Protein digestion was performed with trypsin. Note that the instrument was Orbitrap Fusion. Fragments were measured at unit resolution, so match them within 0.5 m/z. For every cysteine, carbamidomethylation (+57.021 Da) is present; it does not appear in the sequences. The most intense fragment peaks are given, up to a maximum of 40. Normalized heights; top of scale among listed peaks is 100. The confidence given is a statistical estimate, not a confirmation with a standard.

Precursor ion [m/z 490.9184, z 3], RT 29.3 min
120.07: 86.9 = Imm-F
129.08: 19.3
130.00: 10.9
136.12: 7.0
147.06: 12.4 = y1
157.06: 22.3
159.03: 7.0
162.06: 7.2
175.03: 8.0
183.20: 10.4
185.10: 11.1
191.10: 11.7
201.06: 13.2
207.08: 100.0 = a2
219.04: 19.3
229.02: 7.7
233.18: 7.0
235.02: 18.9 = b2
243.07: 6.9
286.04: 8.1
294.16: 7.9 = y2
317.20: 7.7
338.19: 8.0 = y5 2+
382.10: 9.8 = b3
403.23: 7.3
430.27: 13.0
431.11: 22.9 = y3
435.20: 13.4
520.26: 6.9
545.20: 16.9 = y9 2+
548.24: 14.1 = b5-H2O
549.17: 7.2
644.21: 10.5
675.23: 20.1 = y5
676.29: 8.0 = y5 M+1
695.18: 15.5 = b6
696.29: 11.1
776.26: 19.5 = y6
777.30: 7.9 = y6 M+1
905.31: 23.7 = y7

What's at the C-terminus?
It is lysine (K).

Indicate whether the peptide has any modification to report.
No modification to report.

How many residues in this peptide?
Number of residues: 12.

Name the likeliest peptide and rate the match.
{"SFFAIETPFHFK": 0.99}